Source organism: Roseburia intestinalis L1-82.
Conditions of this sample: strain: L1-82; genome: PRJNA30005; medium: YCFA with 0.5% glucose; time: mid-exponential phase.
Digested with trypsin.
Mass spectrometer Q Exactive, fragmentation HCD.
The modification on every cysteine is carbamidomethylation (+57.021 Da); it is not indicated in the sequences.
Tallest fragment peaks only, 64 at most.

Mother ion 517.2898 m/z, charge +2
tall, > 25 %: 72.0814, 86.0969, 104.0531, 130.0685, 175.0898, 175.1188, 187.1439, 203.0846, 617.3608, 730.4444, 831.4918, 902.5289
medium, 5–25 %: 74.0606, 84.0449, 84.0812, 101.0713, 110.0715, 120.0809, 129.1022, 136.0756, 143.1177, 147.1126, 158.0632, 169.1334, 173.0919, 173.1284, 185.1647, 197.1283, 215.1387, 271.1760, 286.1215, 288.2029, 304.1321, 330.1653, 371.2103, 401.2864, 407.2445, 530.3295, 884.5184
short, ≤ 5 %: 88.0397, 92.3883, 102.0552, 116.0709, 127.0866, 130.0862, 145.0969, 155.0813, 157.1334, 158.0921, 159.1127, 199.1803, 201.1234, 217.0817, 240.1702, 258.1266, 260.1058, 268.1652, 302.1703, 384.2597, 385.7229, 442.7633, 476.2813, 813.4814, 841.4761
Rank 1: MATISELIR (99%)
Mods: none
Elemental formula: C44H80N12O14S
Precursor error: +1.2 ppm
Backbone bonds with an ion: 8 of 8
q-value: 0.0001
Matched peaks:
74.0606	immonium T
84.0449	immonium E-18
86.0969	immonium L/I
102.0552	immonium E
104.0531	immonium M
145.0969	internal-AT-28
155.0813	internal-AT-18
158.0921	y1-17
173.0919	internal-AT
173.1284	internal-IS-28
175.0898	a2
175.1188	y1
187.1439	internal-TI-28
197.1283	internal-TI-18
201.1234	internal-IS
203.0846	b2
215.1387	internal-TI
217.0817	internal-SE
271.1760	y2-17
286.1215	b3-18
288.2029	y2
302.1703	internal-TIS
304.1321	b3
330.1653	internal-ISE
384.2597	y3-17
401.2864	y3
407.2445	y7-18(2+)
442.7633	y8-18(2+)
530.3295	y4
617.3608	y5
730.4444	y6
813.4814	y7-18
831.4918	y7
884.5184	y8-18
902.5289	y8